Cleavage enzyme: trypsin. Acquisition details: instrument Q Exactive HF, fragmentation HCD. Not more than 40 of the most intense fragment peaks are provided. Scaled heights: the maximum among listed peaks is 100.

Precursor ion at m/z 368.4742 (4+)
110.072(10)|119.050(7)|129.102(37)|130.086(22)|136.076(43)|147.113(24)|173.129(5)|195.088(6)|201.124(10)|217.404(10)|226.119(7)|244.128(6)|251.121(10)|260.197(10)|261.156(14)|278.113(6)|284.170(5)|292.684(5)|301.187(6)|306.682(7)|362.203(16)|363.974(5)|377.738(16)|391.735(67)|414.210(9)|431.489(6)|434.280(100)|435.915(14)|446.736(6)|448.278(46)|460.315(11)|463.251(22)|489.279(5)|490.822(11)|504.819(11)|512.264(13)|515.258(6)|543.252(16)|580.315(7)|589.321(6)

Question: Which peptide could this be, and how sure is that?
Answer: VARREIGILTTNK
Probability: 0.99
Not ruled out: -

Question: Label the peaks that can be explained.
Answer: 147.113 is y1, 261.156 is y2, 362.203 is y3, 463.251 is y4, 306.682 is b5++, 391.735 is b7++, 448.278 is b8++, 504.819 is b9++, 129.102 is y1-H2O, 130.086 is y1-NH3, 244.128 is y2-NH3, 363.974 is parent-H2O++++

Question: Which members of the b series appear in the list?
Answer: b5, b7, b8 and b9.

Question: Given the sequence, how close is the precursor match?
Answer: Theoretical m/z = 368.4742, thus error = -0.1 ppm.

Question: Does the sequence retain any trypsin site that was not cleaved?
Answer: Yes; the enzyme missed 2, after R3 and R4.